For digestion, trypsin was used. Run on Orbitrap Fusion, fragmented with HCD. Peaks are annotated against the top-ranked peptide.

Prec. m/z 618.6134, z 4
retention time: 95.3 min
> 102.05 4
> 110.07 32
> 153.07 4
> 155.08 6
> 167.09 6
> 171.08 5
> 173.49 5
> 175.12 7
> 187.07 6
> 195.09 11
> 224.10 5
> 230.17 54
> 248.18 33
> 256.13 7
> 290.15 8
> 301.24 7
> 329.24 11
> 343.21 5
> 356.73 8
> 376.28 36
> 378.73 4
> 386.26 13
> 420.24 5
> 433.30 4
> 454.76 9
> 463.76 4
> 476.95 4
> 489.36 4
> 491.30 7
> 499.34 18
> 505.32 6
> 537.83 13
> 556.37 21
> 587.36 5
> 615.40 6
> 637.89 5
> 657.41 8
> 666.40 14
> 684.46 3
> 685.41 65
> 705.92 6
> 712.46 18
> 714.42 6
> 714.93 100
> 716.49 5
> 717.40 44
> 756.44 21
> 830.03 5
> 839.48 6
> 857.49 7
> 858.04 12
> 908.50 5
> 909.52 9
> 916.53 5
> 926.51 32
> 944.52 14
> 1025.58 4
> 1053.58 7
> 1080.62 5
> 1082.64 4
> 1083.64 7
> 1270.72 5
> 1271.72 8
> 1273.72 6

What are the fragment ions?
y1 +K[+229.1629]: 376.28
y2 +D: 491.30
y4 +PE: 717.40
y5^2 +K[+229.1629]: 537.83
y6^2 +V: 587.36
y7^2 +T: 637.89
y8^2 +G: 666.40
y9^2 +P: 714.93
y9^3: 476.95
b1 +[+229.1629]-V: 329.24
b2 +G: 386.26
b3 +L: 499.34
b4 +G: 556.37
b5 +E: 685.41
b6 +A: 756.44
b7 +T: 857.49
b8 +S: 944.52
y9-18^2: 705.92
b7-18: 839.48
b8-18: 926.51
b9-18: 1025.58
a1: 301.24
a5: 657.41
a8: 916.53
PG internal: 155.08
GE internal: 187.07
PGT internal: 256.13
GTVK[+229.1629] internal: 615.40
PGTVK[+229.1629] internal: 712.46
imm. E: 102.05
cleaved tag: 230.17

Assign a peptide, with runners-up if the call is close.
[+229.1629]-VGLGEATSVPGTVK[+229.1629]PEDK[+229.1629]
Match confidence: confident

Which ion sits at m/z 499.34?
Assignment for m/z 499.34: b3, i.e. the first 3 residues (VGL), charge 1+.

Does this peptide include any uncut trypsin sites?
Missed cleavages: none.

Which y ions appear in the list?
y1, y2, y4, y5, y6, y7, y8 and y9.